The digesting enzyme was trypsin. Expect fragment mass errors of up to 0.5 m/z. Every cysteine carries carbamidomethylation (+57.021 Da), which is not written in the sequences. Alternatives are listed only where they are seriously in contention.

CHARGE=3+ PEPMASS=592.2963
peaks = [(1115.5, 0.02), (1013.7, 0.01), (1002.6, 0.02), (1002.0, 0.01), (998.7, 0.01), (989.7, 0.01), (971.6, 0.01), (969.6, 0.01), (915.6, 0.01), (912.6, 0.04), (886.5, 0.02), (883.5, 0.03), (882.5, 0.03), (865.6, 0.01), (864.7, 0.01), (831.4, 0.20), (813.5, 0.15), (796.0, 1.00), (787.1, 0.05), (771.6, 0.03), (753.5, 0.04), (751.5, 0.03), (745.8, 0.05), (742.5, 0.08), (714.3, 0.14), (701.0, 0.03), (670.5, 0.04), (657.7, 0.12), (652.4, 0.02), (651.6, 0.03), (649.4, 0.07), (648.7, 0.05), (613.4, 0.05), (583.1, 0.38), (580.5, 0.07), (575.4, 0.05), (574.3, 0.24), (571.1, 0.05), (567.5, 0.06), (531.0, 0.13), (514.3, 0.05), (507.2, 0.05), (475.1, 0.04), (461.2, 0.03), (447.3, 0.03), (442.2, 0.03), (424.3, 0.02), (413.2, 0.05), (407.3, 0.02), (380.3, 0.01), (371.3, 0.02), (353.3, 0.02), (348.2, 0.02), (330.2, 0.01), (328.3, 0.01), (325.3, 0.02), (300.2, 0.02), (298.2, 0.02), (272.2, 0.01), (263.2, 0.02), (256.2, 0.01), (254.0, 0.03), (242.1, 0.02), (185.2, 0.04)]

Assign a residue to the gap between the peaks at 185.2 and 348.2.
The spacing of 163.0 matches tyrosine (Y), whose residue mass is 163.1.

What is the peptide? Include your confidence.
LAYLQALTDDYHESK(+8) (confident, 99%)

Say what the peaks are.
* 371.3 = y3
* 1115.5 = y9
* 657.7 = y11(2+)
* 714.3 = y12(2+)
* 796.0 = y13(2+)
* 531.0 = y13(3+)
* 831.4 = y14(2+)
* 185.2 = b2
* 348.2 = b3
* 461.2 = b4

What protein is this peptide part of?
Uncharacterized protein (NWMN_0799, A0A0H3K6Z1), residues 13 to 27.